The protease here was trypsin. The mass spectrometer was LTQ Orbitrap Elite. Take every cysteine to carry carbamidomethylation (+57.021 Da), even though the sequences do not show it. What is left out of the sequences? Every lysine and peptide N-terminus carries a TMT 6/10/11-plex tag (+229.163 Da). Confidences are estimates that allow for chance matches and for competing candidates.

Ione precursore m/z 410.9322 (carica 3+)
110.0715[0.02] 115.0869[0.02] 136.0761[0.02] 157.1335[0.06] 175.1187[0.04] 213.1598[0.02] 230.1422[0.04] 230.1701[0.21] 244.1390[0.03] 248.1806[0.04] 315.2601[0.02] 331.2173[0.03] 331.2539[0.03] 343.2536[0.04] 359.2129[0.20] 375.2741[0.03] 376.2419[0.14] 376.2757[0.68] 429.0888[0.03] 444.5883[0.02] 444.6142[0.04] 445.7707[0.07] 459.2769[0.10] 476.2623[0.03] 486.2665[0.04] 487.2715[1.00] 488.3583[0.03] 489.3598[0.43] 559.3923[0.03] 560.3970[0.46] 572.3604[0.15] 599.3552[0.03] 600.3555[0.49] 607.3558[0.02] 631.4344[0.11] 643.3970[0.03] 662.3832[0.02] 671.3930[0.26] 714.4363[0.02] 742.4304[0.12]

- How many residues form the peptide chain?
  The peptide has 7 residues.

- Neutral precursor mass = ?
  Multiplying (m/z − 1.00728) by 3 gives a neutral mass of 1229.775 Da.

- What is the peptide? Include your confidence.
  EQLAALK 99%

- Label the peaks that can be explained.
  230.1701	tag ion
331.2173	a1
359.2129	b1
376.2757	y1
459.2769	a2
487.2715	b2
489.3598	y2
560.3970	y3
572.3604	a3
600.3555	b3
631.4344	y4
643.3970	a4
671.3930	b4
714.4363	a5
742.4304	b5